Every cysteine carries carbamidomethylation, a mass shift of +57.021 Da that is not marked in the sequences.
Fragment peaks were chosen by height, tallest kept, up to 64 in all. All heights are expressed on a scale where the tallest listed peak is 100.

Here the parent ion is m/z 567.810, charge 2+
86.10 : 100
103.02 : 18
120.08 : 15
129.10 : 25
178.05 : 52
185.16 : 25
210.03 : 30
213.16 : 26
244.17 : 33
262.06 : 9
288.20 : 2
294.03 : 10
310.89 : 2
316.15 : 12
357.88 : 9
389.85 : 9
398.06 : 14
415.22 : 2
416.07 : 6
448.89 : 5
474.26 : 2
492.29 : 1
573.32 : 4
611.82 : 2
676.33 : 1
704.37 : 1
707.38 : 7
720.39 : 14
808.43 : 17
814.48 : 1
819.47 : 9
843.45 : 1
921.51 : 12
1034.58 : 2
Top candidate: SDIVFTIDPK (90%)
Mods: none
Calculated mass: 1133.5968 Da
Explained intensity: 45%
Cleavages seen: 4 of 9
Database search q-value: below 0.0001
Source protein: DIS3-like exonuclease 2 (disl-2, Q09568)
Residues: 338-347
Fragment annotation: 86.10 imm. L/I, 120.08 imm. F, 129.10 y1-H2O+, 244.17 y2+, 316.15 b3+, 415.22 b4+, 573.32 y5+, 720.39 y6+, 819.47 y7+

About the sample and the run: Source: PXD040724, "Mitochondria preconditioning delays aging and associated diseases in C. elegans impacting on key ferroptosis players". Material from Caenorhabditis elegans was analysed. Conditions of this sample: material: whole worms; extract: tryptic digest of worm lysate. Protein digestion was performed with trypsin. Acquisition instrument: Q Exactive.